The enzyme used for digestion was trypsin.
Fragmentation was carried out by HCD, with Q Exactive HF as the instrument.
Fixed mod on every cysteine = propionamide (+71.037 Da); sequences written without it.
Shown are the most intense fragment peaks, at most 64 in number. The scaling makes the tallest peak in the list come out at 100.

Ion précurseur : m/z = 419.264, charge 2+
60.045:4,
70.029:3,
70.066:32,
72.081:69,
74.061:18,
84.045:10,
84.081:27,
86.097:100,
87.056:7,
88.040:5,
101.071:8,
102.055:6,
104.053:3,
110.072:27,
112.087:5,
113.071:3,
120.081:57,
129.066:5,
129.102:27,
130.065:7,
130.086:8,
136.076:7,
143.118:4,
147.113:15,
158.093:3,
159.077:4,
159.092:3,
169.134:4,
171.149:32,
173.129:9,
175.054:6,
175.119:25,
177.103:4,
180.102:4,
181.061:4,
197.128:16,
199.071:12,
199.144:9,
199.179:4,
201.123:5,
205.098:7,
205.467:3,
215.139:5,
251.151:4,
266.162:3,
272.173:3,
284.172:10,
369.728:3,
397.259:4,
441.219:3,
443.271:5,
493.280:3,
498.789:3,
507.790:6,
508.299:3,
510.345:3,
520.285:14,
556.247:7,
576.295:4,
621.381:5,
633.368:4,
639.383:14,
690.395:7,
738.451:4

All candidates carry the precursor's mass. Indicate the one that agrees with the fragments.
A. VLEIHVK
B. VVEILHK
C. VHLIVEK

Option B. b and y ions that find a matching peak: 3 for A, 8 for B and 3 for C.

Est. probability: 98%
Matched peaks:
ion	m/z
Imm-V	72.08
Imm-E-H2O	84.05
Imm-K-NH3	84.08
Imm-L/I	86.10
Imm-E	102.06
Imm-H	110.07
y1-H2O	129.10
y1-NH3	130.09
y1	147.11
a2	171.15
b2	199.14
internal-LH	251.15
y2-H2O	266.16
y2	284.17
y6²⁺	369.73
y3	397.26
internal-EILH	493.28
y4	510.35
y5	639.38
y6	738.45